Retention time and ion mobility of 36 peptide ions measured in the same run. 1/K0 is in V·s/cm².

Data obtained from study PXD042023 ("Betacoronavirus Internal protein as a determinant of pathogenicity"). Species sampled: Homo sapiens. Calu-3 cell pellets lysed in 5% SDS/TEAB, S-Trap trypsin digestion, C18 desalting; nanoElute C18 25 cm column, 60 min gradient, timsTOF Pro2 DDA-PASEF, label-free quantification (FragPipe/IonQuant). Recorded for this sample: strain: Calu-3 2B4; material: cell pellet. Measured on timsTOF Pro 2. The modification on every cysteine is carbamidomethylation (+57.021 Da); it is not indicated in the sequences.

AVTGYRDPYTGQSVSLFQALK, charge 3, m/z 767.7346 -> 1/K0 1.032, RT 42.7 min
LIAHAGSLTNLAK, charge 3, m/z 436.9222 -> 1/K0 0.791, RT 26.0 min
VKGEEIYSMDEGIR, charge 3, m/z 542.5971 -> 1/K0 0.821, RT 28.7 min
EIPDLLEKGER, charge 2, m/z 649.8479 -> 1/K0 0.991, RT 30.2 min
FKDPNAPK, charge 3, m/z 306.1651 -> 1/K0 0.693, RT 9.5 min
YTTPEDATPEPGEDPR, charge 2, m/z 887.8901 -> 1/K0 1.043, RT 23.6 min
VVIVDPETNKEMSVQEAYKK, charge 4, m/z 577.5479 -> 1/K0 0.875, RT 29.4 min
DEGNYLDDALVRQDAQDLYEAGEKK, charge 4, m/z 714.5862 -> 1/K0 0.927, RT 41.8 min
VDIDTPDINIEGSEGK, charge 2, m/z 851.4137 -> 1/K0 1.069, RT 38.0 min
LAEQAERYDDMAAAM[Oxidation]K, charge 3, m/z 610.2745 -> 1/K0 0.844, RT 28.4 min
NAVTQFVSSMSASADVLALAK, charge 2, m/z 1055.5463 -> 1/K0 1.218, RT 54.5 min
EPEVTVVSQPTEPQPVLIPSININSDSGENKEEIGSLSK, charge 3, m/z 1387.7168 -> 1/K0 1.217, RT 46.4 min
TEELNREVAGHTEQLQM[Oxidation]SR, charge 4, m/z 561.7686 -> 1/K0 0.816, RT 21.1 min
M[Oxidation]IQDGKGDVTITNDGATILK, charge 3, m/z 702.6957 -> 1/K0 0.974, RT 32.2 min
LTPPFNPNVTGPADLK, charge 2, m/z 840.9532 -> 1/K0 1.071, RT 40.4 min
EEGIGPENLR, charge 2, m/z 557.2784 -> 1/K0 0.883, RT 24.5 min
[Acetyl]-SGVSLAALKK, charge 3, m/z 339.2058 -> 1/K0 0.706, RT 30.8 min
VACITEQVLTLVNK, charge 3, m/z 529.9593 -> 1/K0 0.836, RT 46.1 min
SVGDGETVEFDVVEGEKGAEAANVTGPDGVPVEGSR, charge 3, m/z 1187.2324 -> 1/K0 1.104, RT 41.5 min
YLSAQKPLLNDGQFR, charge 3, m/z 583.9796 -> 1/K0 0.846, RT 31.1 min
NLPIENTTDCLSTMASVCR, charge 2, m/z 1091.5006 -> 1/K0 1.213, RT 42.5 min
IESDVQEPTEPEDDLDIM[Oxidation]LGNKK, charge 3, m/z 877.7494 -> 1/K0 1.055, RT 36.9 min
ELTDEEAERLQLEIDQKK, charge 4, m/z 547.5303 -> 1/K0 0.828, RT 33.5 min
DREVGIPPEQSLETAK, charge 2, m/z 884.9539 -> 1/K0 1.108, RT 28.4 min
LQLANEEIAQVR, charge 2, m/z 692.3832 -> 1/K0 0.978, RT 34.0 min
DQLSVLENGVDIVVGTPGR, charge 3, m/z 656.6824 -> 1/K0 0.905, RT 50.6 min
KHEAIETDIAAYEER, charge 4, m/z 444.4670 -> 1/K0 0.786, RT 25.2 min
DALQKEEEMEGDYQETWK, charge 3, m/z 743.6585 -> 1/K0 0.969, RT 35.6 min
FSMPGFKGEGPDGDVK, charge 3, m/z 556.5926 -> 1/K0 0.807, RT 33.3 min
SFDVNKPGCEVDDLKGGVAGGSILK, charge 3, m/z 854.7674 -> 1/K0 1.011, RT 37.3 min
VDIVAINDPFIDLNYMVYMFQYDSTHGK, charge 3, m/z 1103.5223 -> 1/K0 1.212, RT 58.5 min
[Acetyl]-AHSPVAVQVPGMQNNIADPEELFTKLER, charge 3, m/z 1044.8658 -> 1/K0 1.065, RT 50.5 min
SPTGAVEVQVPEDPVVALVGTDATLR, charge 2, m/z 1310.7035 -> 1/K0 1.359, RT 51.9 min
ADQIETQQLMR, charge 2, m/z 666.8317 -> 1/K0 0.934, RT 26.8 min
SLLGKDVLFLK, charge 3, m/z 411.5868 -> 1/K0 0.771, RT 41.4 min
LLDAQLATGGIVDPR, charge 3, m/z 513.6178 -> 1/K0 0.848, RT 40.9 min